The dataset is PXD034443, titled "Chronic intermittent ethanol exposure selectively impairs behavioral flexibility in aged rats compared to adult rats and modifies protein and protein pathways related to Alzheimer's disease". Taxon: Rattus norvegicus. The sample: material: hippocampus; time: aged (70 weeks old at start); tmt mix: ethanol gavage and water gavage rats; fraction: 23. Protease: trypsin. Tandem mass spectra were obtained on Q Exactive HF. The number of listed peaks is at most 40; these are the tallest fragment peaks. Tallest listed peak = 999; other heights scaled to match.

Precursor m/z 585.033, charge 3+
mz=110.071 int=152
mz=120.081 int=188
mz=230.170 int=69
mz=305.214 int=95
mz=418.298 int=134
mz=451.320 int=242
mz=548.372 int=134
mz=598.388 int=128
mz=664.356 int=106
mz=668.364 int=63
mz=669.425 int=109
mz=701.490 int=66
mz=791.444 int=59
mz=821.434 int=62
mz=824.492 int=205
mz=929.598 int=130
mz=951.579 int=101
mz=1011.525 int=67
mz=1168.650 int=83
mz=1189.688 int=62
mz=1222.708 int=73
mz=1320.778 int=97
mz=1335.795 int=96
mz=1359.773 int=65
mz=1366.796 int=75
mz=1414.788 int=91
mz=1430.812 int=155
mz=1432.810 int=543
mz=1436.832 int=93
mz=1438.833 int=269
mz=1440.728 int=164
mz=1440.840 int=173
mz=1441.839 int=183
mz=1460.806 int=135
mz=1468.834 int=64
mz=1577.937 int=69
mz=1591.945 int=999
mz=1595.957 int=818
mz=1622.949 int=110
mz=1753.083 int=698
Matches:
#1 (+304.21)-ILGLLDTHLK(+304.21) + a sodium ion in place of a proton (+21.982 Da) (site open): uncertain
Observed mass: 1752.077 Da
Peak identities: 451.320 -> y1+, 1222.708 -> y8+, 1335.795 -> y9+, 418.298 -> b1+, 701.490 -> b4+, 951.579 -> b6+, 1189.688 -> b8+, 1753.083 -> precursor+, 110.071 -> imm. H, 305.214 -> whole tag